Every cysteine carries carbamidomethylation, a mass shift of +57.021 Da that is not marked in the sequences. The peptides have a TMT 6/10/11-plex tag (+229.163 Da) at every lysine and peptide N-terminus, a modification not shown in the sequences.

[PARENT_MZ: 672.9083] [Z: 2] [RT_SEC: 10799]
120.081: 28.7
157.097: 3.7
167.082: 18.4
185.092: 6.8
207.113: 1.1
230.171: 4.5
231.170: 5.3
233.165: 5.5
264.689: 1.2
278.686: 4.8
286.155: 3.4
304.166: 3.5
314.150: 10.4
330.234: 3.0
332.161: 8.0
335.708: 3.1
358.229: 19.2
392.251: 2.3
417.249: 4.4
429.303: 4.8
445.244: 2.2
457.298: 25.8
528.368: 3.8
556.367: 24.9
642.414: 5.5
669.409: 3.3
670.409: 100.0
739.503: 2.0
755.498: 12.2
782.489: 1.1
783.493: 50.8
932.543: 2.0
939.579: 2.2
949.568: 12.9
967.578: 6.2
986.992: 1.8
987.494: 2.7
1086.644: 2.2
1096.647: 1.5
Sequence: QVVNIPSFIV (confidence 99%)
Mods: only the fixed ones
Precursor error: +0.3 ppm
Matched intensity: 89%
From protein: Small ribosomal subunit protein uS4 (RPS9, P46781)
Protein positions: 140-149
Precursor neutral mass: 1343.802 Da
Stretches of unproven order: P6-S7, I9-V10
Ion assignments: imm. F 120.081, internal PS-CO 157.097, internal PS-H2O 167.082, internal PS 185.092, tag ion 230.171, y2 231.170, internal PSF-H2O 314.150, a1 330.234, internal PSF 332.161, b1 358.229, a2 429.303, internal IPSF 445.244, b2 457.298, a3 528.368, b3 556.367, a4 642.414, b4 670.409, a5 755.498, b5 783.493, a7 939.579, b7-H2O 949.568, b7 967.578

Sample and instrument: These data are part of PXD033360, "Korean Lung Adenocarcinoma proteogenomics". Species: Homo sapiens. Recorded for this sample: material: lung tissue; clinical group: never-smoker lung adenocarcinoma without EGFR or ALK alteration; extract: tryptic peptides, high-pH reversed-phase fraction, global proteome; fraction: 17. Proteolytic enzyme: trypsin. MS2 spectra: HCD, acquired on Q Exactive.